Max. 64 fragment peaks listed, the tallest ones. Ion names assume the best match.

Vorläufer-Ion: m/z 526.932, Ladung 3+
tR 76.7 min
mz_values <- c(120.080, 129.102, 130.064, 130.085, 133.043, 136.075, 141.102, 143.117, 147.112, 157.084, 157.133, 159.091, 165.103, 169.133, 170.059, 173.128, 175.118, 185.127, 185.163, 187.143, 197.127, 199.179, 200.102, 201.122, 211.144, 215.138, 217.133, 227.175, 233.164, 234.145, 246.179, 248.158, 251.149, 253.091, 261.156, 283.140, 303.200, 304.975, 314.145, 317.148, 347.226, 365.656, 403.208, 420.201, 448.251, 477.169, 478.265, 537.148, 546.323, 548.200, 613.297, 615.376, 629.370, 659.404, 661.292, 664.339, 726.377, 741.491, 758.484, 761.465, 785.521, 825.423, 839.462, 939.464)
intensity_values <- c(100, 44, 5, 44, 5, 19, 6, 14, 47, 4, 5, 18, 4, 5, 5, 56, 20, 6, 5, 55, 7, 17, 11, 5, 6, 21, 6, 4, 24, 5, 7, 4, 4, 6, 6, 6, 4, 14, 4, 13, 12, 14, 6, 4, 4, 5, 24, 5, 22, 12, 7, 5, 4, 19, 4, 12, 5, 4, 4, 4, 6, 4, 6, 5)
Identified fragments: y1 +K 147.112, y2 +V 246.179, y3 +T 347.226, y5 +AQ 546.323, y6 +L 659.404, y7 +V 758.484, b2 +SL 201.122, b4 +HD[+23.9581] 477.169, b5 +A 548.200, b6 +L 661.292, y1-H2O 129.102, y1-NH3 130.085, a2 173.128, imm C(cam) 133.043
Shortlist:
#1 SLHDALC[+57.0215]VLAQTVK plus an aluminium ion in place of three protons (+23.958 Da), site not determined, very likely, 90%
From protein: T-complex protein 1 subunit beta (Cct2, P80314)
Location: 389-402
Observed mass: 1577.774 Da

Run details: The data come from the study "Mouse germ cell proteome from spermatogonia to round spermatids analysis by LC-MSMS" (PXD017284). The biological material was derived from Mus musculus. Sample details: material: male germ cells; fraction: fraction 5. Protease used: trypsin. Which instrument and fragmentation? Q Exactive HF and HCD.